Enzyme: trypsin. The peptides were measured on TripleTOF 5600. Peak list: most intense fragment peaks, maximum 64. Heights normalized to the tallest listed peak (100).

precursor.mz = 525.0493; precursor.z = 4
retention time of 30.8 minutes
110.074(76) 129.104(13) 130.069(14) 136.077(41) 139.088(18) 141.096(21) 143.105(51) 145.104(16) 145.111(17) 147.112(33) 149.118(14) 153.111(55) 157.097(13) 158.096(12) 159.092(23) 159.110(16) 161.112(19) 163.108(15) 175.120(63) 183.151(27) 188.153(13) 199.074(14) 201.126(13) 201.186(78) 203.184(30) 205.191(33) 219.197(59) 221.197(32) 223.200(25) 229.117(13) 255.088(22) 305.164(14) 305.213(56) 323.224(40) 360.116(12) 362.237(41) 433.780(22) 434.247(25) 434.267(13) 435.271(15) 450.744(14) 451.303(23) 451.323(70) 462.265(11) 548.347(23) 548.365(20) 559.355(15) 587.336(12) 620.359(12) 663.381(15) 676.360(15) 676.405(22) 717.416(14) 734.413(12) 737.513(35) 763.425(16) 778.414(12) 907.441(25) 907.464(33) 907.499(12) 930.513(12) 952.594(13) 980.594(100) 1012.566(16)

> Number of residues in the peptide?
Peptide length = 12 residues.

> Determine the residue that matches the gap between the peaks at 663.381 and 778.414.
The residue matching the gap of 115.033 is aspartate (D), residue mass 115.027.

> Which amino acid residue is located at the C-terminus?
R, arginine.

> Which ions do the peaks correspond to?
y1	175.120
y2-NH3	305.164
tag ion	305.213
b2 2+	433.780
y3	435.271
y4	548.347
y5	663.381
b1	737.513
y6	778.414
y7	907.441
a3	952.594
b3	980.594

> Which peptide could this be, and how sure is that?
* [iTRAQ8plex]-K[iTRAQ8plex]ENPIEDDLIFR (very high, 99%)

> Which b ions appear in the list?
b1, b2 and b3.

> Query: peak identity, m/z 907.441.
Ion y7 is the peak at m/z 907.441: the last 7 residues (EDDLIFR), charge 1+.

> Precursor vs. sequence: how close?
The m/z should be 525.0505 in theory, so the error is -2.2 ppm.

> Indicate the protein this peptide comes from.
Tripartite motif-containing protein 2 (TRIM2, A0ABI7ZAH0), residues 464 to 475.